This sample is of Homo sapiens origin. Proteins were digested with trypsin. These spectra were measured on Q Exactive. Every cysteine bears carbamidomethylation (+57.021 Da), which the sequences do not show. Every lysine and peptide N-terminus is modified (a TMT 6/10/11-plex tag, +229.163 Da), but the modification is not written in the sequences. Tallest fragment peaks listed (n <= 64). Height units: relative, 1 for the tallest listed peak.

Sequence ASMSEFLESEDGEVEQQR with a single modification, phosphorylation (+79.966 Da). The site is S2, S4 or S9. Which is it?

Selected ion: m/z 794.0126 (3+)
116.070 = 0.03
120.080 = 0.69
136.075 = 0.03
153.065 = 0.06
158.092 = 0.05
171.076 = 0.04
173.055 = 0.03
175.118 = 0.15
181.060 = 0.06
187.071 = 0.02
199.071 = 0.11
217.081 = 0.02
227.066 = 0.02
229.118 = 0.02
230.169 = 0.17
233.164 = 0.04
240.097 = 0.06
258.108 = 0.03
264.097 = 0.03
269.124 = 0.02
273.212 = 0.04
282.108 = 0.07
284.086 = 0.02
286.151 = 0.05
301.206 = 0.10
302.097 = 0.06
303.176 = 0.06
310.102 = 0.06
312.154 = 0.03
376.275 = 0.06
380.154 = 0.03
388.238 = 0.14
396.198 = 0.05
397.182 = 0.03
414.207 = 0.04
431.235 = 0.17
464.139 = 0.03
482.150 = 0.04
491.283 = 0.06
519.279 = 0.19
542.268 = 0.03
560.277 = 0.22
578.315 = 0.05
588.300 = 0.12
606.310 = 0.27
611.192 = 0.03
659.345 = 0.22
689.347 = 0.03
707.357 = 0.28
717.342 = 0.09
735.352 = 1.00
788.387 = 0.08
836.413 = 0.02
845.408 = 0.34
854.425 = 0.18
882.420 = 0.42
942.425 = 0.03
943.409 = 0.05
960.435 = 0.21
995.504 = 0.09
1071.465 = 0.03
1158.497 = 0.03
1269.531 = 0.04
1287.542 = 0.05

The modification is located at S9, i.e. ASMSEFLES[+79.9663]EDGEVEQQR. Fits S9, not S4: b(4) at 606.310, b(5) at 735.352 and b(6) at 882.420. The fragment evidence, b(4) at 606.310, b(5) at 735.352 and b(6) at 882.420, agrees with S9 but not with S2.

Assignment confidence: near certain
Ion assignments:
- y(1), 175.12
- y(2), 303.18
- y(3), 431.24
- y(4), 560.28
- y(5), 659.35
- y(6), 788.39
- y(7), 845.41
- y(8), 960.44
- b(1), 301.21
- b(2), 388.24
- b(3), 519.28
- b(4), 606.31
- b(5), 735.35
- b(6), 882.42
- b(7), 995.50
- y(1)-17, 158.09
- y(2)-17, 286.15
- y(3)-17, 414.21
- y(4)-18, 542.27
- y(8)-18, 942.43
- y(8)-17, 943.41
- y(9)-18, 1071.47
- y(10)-98, 1158.50
- y(11)-98, 1287.54
- b(4)-18, 588.30
- b(5)-18, 717.34
- a(1), 273.21
- a(3), 491.28
- a(4), 578.32
- a(5), 707.36
- a(6), 854.43
- int DG, 173.06
- int GE, 187.07
- int SE-18, 199.07
- int SE, 217.08
- int EV, 229.12
- int EQ-18, 240.10
- int EQ, 258.11
- int EDG-18, 284.09
- int EDG, 302.10
- Imm-F, 120.08
- tag ion, 230.17